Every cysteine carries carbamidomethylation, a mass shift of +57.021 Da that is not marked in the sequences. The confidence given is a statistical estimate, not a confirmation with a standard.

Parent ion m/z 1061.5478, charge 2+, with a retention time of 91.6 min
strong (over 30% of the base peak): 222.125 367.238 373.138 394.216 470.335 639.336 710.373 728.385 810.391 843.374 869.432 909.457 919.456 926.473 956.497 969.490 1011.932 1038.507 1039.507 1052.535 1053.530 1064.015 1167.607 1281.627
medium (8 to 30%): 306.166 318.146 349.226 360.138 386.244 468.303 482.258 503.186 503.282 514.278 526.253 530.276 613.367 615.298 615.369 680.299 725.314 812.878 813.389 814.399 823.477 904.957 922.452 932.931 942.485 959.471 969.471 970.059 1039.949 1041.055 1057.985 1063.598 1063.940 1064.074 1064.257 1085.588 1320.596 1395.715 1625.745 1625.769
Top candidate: AISLLDDLDKEVNNYIMR [99%]
Error: +1.6 ppm
Matched intensity: 31%
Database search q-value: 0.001
Peptide ends: one end was not made by the enzyme
Order not fixed by the main ion series: A1-I2, S3-L4, N13-R18
Ion assignments: 367.238: b4-H2O | 710.373: b7-H2O | 728.385: b7 | 810.391: y6 | 812.878: y13 2+ | 869.432: y14 2+ | 909.457: y7 | 956.497: b9 | 969.490: y16 2+ | 1038.507: y8 | 1039.507: y8 13C | 1052.535: parent-H2O 2+ | 1281.627: y10

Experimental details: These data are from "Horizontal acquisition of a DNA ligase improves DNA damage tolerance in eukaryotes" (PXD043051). The analysed material came from Adineta vaga. Experimental condition: material: whole animal soluble protein extract. The protease here was trypsin. Instrument of acquisition: timsTOF Pro.